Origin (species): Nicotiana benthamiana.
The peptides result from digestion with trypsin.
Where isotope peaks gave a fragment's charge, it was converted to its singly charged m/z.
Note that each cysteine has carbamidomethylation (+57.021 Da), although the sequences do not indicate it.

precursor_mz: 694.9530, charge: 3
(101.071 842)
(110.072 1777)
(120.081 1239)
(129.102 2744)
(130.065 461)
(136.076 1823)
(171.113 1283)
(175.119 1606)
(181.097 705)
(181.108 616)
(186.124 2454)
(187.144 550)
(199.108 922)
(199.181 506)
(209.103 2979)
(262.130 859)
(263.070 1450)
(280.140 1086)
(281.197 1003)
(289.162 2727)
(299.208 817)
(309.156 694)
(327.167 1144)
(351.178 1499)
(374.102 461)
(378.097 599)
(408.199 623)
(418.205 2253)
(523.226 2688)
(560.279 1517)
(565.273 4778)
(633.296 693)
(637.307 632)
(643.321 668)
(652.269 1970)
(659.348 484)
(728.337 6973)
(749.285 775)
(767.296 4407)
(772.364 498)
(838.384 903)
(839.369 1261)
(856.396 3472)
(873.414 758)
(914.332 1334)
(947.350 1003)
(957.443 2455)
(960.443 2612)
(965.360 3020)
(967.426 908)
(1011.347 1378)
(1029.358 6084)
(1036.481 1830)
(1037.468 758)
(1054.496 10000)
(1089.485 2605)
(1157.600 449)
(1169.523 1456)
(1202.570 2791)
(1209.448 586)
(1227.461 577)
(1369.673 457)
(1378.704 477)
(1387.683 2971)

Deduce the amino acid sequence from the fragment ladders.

Taking the precursor at m/z 694.9530 with its charge of 3+, we get a neutral mass of 2081.837 Da.

From the C-terminus, the y series, with water plus one proton (19.018) as its origin:
y1 175.119: +156.101 = R
y2 289.162: +114.043 = N
y3 418.205: +129.043 = E
y4 565.273: +147.068 = F
y5 728.337: +163.064 = Y
y6 856.396: +128.059 = Q
y7 957.443: +101.047 = T
y8 1054.496: +97.053 = P
y9 1169.523: +115.027 = D
From the last y ion up to MH+: 913.32 = an unread stretch

Reading the b ions from the N-terminus, with a proton (1.007) as the start:
b2 209.103: +208.096 = perhaps A + H (order unknown)
b3 280.140: +71.037 = A
b4 351.178: +71.038 = A
b5 408.199: +57.021 = G
b6 523.226: +115.027 = D
b7 652.269: +129.043 = E
b8 767.296: +115.027 = D
b9 914.332: +147.036 = M(+15.99)
b10 1029.358: +115.026 = D
b12 1227.461: +198.103 = perhaps P + T (order unknown)

Together the steps give (208.096 Da)AAGDEDM[Oxidation]DPTQYFENR, with each open stretch written as its mass.

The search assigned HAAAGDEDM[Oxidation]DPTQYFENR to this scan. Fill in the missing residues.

HA accounts for the 208.096 gap (calc. 208.096).
Calculated mass 2081.838 Da; observed 2081.837 Da.

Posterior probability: 0.99
Fragment annotation: [(101.071, "imm(Q)"), (110.072, "imm(H)"), (120.081, "imm(F)"), (136.076, "imm(Y)"), (171.113, "internal-PT-CO"), (175.119, "y1"), (181.097, "internal-PT-H2O"), (181.108, "a2"), (199.108, "internal-PT"), (209.103, "b2"), (262.130, "b3-H2O"), (263.070, "internal-DM[Oxidation]"), (280.140, "b3"), (289.162, "y2"), (309.156, "internal-PTQ-H2O"), (327.167, "internal-PTQ"), (351.178, "b4"), (378.097, "internal-DM[Oxidation]D"), (408.199, "b5"), (418.205, "y3"), (523.226, "b6"), (565.273, "y4"), (652.269, "b7"), (728.337, "y5"), (749.285, "b8-H2O"), (767.296, "b8"), (838.384, "y6-H2O"), (839.369, "y6-NH3"), (856.396, "y6"), (914.332, "b9"), (957.443, "y7"), (965.360, "b10-CH4SO"), (1011.347, "b10-H2O"), (1029.358, "b10"), (1036.481, "y8-H2O"), (1037.468, "y8-NH3"), (1054.496, "y8"), (1169.523, "y9"), (1209.448, "b12-H2O"), (1227.461, "b12")]